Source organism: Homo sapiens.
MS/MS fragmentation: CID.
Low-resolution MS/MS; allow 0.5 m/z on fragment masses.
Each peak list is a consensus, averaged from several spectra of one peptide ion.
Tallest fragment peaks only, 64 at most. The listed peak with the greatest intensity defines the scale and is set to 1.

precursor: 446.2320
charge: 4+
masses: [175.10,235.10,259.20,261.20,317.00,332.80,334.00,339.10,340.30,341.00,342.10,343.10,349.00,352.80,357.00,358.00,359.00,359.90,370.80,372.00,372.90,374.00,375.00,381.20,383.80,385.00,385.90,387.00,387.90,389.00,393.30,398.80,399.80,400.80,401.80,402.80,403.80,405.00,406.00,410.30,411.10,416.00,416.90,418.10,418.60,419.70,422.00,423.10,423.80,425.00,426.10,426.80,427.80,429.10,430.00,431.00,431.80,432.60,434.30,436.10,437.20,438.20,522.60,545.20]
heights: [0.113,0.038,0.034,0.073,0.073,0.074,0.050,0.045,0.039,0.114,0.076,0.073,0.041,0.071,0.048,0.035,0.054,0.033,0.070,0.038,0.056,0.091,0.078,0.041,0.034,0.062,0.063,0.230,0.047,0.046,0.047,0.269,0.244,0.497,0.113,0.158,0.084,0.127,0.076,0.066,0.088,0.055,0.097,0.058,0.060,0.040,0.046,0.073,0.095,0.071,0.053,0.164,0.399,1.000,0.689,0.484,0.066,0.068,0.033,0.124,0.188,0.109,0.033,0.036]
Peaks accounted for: 398.80 b12+++, 437.20 b13+++ +D
Candidate: MVSKSKDGTGSDDKKAK - 90%
Chemical formula: C72H128N22O28S
Calculated mass: 1780.8989 Da
Cleavages seen: 2 of 16
Species: Homo sapiens